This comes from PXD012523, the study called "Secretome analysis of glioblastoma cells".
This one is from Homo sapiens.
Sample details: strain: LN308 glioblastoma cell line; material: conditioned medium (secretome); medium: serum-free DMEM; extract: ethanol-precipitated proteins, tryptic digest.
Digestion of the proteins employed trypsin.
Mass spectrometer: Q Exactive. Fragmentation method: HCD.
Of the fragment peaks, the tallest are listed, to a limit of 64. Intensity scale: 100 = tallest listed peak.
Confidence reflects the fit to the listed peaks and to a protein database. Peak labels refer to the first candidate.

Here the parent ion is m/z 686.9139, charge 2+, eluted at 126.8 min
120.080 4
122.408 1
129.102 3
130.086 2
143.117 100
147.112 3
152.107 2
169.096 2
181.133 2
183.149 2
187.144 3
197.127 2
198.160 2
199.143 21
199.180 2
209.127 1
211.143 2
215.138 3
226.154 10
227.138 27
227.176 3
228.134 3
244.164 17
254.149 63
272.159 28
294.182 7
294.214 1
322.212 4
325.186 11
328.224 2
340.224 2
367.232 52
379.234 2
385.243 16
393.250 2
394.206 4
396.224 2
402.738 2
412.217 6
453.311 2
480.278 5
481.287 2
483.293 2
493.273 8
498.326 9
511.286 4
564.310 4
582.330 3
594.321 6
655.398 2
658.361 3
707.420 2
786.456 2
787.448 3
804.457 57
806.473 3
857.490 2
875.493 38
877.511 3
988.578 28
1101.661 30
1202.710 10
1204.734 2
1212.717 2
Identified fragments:
- imm. F, 120.080
- y(1)-H2O, 129.102
- y(1)-NH3, 130.086
- a(1), 143.117
- y(1), 147.112
- int(AP), 169.096
- int(PL-CO), 183.149
- int(TL-CO), 187.144
- int(TL-H2O), 197.127
- int(LL-CO), 199.180
- int(PL), 211.143
- int(TL), 215.138
- int(LL), 227.176
- int(LN), 228.134
- a(2), 244.164
- b(2)-H2O, 254.149
- b(2), 272.159
- y(2), 294.182
- int(PLN), 325.186
- int(TLL), 328.224
- b(3)-H2O, 367.232
- b(3), 385.243
- y(3), 393.250
- int(APLN), 396.224
- int(PLNS), 412.217
- y(4), 480.278
- b(4), 498.326
- int(PLNSV), 511.286
- y(5), 594.321
- y(7), 804.457
- y(8)-H2O, 857.490
- y(8), 875.493
- y(9), 988.578
- y(10), 1101.661
- y(11), 1202.710
ID: (+57.02)-LTLLAPLNSVFK
Chance of being right: 85%
Next best: none close
Modifications: carbamidomethylation on the N-terminus
Calculated monoisotopic mass: 1371.8126 Da
Mass error: +0.5 ppm
Intensity explained: 81%
Cleavages seen: 10 of 11
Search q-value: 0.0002
From protein: Transforming growth factor-beta-induced protein ig-h3 (TGFBI, Q15582)
Location: 410-421
Measured neutral mass: 1371.813 Da
Order not fixed by the main ion series: P6-L7